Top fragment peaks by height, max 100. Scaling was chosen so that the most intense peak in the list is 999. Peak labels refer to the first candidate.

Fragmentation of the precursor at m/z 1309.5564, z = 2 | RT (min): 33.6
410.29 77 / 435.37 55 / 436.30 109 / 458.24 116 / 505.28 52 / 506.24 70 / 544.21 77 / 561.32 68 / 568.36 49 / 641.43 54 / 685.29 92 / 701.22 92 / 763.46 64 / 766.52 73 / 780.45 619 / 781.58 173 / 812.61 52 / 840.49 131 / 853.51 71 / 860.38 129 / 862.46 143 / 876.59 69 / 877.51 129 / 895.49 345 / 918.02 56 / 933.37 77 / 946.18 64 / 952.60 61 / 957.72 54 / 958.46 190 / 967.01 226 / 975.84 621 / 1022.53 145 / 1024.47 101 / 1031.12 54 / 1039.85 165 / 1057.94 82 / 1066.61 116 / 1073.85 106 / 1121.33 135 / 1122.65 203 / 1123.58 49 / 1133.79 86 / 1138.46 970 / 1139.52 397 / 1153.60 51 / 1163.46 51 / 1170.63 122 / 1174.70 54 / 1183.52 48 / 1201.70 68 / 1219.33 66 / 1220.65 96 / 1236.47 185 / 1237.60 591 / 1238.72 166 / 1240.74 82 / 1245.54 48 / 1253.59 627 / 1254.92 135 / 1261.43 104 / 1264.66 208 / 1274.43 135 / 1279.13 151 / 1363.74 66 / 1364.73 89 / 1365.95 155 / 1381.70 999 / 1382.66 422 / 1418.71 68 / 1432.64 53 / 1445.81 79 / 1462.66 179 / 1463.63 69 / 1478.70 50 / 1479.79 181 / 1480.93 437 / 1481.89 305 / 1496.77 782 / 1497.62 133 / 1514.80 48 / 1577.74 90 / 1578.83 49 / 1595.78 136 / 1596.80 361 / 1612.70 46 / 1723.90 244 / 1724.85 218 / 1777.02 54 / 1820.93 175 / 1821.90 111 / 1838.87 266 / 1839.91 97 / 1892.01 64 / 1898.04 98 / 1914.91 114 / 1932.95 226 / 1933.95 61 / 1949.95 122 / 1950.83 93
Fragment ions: 1381.70 -> y11, 1138.46 -> y9, 1496.77 -> y12, 1253.59 -> y10, 975.84 -> y16²⁺, 780.45 -> y6, 1237.60 -> b10, 1480.93 -> b12, 1382.66 -> y11 isotope, 1139.52 -> y9 isotope, 895.49 -> y7, 1481.89 -> b12 isotope, 1838.87 -> b15, 1723.90 -> y14, 1932.95 -> y16-NH3, 1724.85 -> y14 isotope, 1122.65 -> b9, 1479.79 -> y12-NH3, 1462.66 -> b12-H2O, 781.58 -> y6 isotope, 1238.72 -> b10 isotope, 862.46 -> y14²⁺ or b14²⁺, 1595.78 -> y13, 1497.62 -> y12 isotope, 877.51 -> y7-H2O or b7-H2O, 1949.95 -> y16, 1024.47 -> y8, 1839.91 -> b15 isotope, 1220.65 -> b10-NH3, 1950.83 -> y16 isotope, 1577.74 -> b13-NH3 or y13-H2O, 1364.73 -> y11-NH3, 766.52 -> b6, 1363.74 -> y11-H2O, 763.46 -> y6-NH3, 1933.95 -> y16-NH3 isotope, 918.02 -> y15-H2O²⁺, 435.37 -> b3-H2O, 641.43 -> a5, 1031.12 -> y17-H2O²⁺, 505.28 -> y4, 1478.70 -> y12-H2O, 1123.58 -> b9 isotope
Sequence: [+27.9949]-TYC[+57.0215]SEPEKVDKDNEDFQESNR
Match confidence: favoured
Neutral mass: 2617.098 Da

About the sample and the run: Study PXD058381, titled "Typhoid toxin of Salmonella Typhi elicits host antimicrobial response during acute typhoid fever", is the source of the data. The sample was obtained from Homo sapiens. Conditions of this sample: material: blood plasma, immunodepleted of 14 abundant proteins. Proteins were digested with trypsin. The mass spectrometer used was LTQ Orbitrap Elite, with CID as the fragmentation method. Expect fragment mass errors of up to 0.5 m/z.